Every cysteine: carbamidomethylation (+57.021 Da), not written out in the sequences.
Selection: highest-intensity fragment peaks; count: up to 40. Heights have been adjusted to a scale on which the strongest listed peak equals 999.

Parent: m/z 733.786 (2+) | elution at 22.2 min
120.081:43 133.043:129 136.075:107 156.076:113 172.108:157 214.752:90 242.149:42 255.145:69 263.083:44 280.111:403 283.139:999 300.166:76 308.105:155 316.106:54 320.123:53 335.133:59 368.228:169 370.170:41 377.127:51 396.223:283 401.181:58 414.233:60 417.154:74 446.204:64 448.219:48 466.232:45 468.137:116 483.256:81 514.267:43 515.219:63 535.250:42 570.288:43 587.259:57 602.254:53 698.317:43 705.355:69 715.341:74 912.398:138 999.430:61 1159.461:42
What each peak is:
120.081 → imm(F)
133.043 → a1
156.076 → y1
280.111 → a2
308.105 → b2
316.106 → y2
417.154 → y3
468.137 → b3
587.259 → y5
912.398 → y8
999.430 → y9
1159.461 → y10
Leading candidate: CFCSPNNGLTCH (high, 99%)
Modified residues: only the fixed ones
Theoretical neutral mass: 1465.5537 Da
Backbone bonds with an ion: 7 of 11
Observed mass: 1465.557 Da

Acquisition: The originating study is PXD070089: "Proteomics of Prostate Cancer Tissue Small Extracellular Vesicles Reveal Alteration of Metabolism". organism=Mus musculus. The study compares the proteome of small extracellular vesicles isolated from orthotopic prostate tumours in nude mice with those from normal prostate tissue, to find metabolic changes linked to prostate cancer. Tumours came from implanted luciferase-labelled prostate cancer cells, and tissues were harvested after four weeks. The sample: material: prostate tissue small extracellular vesicles; extract: ultracentrifugation with iodixanol density cushion. Proteolysis was carried out with trypsin. Acquisition: HCD on Q Exactive HF.